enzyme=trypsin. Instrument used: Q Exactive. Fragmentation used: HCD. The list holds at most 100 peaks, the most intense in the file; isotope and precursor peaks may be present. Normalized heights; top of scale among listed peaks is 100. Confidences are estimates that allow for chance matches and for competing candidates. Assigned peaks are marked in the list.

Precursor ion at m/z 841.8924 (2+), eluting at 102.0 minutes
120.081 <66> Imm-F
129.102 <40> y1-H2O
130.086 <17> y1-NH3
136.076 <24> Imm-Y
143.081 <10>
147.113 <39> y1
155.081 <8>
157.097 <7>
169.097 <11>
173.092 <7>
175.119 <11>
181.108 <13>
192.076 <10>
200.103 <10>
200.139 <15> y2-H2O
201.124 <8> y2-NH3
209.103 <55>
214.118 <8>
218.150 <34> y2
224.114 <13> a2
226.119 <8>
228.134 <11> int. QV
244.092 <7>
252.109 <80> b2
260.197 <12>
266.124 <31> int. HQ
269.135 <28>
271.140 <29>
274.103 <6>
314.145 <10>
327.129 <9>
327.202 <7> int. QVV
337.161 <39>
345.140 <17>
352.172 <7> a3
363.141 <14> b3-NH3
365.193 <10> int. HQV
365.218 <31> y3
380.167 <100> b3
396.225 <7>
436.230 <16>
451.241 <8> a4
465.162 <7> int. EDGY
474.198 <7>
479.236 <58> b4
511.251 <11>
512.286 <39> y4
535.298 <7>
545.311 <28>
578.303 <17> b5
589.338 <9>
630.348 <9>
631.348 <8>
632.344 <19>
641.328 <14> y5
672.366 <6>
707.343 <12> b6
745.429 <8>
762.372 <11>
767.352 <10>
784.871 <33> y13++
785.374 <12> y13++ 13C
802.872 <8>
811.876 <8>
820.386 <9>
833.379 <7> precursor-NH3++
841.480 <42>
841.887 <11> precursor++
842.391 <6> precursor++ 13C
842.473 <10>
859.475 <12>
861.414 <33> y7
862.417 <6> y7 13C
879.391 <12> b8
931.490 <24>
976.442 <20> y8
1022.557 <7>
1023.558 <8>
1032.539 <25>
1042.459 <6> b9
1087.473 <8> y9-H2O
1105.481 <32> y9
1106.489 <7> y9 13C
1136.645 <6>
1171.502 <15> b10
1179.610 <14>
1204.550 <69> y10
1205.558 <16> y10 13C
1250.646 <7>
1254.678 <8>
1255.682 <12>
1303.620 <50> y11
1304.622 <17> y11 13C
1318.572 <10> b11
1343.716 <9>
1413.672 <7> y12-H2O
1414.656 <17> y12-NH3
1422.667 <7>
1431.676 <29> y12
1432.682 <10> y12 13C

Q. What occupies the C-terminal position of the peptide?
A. Lysine, K.

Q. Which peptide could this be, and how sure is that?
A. [Carbamyl]-AHQVVEDGYEFFAK
Confidence: strong

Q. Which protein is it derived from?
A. Serine/threonine-protein phosphatase PP1-alpha catalytic subunit (PPP1CA, P62136), residues 247 to 260; it is shared, with other genes numbering 2.

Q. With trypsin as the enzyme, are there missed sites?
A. Zero.

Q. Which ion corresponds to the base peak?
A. The peak at m/z 380.167 is the ion b3, which here means the first 3 residues (AHQ), charge 1+.

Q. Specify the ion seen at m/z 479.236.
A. You are looking at b4 at m/z 479.236, which corresponds to the first 4 residues (AHQV), charge 1+.